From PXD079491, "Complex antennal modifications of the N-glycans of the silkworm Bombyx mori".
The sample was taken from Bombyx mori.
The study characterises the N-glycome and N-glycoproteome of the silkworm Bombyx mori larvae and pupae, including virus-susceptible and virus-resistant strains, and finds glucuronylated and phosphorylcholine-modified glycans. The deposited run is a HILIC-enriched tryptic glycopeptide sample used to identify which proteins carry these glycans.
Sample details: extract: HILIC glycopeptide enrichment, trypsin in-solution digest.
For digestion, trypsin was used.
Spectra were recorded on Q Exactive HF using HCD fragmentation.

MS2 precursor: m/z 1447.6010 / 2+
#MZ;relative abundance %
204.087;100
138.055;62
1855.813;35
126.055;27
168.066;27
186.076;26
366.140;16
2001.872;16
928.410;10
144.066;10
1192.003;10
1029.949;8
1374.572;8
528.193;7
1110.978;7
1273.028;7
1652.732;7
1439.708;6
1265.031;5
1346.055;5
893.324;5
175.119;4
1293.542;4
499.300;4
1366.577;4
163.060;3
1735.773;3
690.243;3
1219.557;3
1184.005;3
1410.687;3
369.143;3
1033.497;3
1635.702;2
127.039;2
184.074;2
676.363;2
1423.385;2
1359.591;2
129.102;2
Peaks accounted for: no assignments
Rank 1: none found
Observed mass: 2893.187 Da